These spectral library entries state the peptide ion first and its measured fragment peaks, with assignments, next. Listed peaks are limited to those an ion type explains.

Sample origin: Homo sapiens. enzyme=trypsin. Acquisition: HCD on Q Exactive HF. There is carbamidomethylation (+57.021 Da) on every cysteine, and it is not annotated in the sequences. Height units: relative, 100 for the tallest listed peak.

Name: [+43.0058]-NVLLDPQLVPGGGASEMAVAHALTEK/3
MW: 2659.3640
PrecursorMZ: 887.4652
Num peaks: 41
158.056 44 b1
185.165 2 internal-VL-CO
198.124 2 internal-PQ-CO
212.104 3 internal-PGG
213.160 5 internal-VL
226.119 27 internal-PQ
229.130 13 a2
242.150 2 internal-QL
257.125 100 b2
339.203 45 internal-PQL
340.163 2 internal-PGGGA
341.146 9 internal-DPQ
341.220 2 internal-QLV
342.204 5 internal-LLD
342.214 5 a3
353.183 5 b3-NH3
370.209 60 b3
377.204 4 y3
426.236 3 y8-NH3++
438.272 33 internal-PQLV
441.271 5 internal-VLLD
454.231 24 internal-LDPQ
483.294 9 b4
490.288 3 y4
561.325 4 y5
698.384 6 y6
769.422 7 y7
804.397 2 y17-H2O++
813.403 27 y17++
862.937 6 y18++
868.490 4 y8
939.527 4 y9
1032.035 9 y21++
1070.568 4 y10
1199.610 1 y11
1286.642 3 y12
1471.727 2 y15
1528.740 4 y16
1607.792 3 y17-H2O
1625.798 67 y17
1724.865 5 y18
Confidence in the match: 0.90